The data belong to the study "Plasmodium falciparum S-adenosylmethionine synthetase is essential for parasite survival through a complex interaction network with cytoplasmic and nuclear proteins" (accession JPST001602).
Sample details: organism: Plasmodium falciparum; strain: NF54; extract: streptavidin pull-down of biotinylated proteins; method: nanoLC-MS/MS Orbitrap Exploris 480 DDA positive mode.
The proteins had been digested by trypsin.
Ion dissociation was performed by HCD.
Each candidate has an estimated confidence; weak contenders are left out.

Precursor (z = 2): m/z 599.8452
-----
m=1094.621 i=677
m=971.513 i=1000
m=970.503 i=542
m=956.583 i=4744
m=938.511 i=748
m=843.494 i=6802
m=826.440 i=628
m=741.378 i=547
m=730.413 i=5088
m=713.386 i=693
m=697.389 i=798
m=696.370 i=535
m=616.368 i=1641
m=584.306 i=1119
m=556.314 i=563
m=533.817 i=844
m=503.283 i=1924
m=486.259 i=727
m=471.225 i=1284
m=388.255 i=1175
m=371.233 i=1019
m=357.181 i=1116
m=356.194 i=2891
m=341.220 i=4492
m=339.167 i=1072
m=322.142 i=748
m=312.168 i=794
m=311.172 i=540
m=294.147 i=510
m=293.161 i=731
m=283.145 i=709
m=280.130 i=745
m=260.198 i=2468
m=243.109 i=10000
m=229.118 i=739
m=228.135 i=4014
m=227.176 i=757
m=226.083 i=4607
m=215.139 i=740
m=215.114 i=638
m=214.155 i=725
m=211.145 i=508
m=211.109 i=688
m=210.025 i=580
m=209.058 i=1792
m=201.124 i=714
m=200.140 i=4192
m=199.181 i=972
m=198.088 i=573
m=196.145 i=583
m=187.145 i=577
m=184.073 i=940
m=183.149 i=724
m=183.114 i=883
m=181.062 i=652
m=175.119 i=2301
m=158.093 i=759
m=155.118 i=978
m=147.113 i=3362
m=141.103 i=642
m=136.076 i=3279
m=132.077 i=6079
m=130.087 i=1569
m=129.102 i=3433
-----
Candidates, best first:
1. NQIINLDQIK: 99%
Modifications: none
Elemental formula: C52H91N15O17
Calculated monoisotopic mass: 1197.6717 Da
Measured neutral mass: 1197.676 Da
Residues whose order the peaks leave open: N1-Q2
Annotation: b2 (243.109), y7 (843.494), y6 (730.413), y8 (956.583), b2-NH3 (226.083), int(IIN) (341.220), int(IN-CO) (200.140), int(IN) (228.135), y1-H2O (129.102), y1 (147.113), b3 (356.194), y2 (260.198), y4 (503.283), y5 (616.368), y1-NH3 (130.087), int(NLDQ) (471.225), y3 (388.255), b3-NH3 (339.167), y3-NH3 (371.233), int(II-CO) (199.181), y9-H2O++ (533.817), int(II) (227.176), int(LD) (229.118), y4-NH3 (486.259), int(LD-CO) (201.124), y6-NH3 (713.386), a2 (215.114)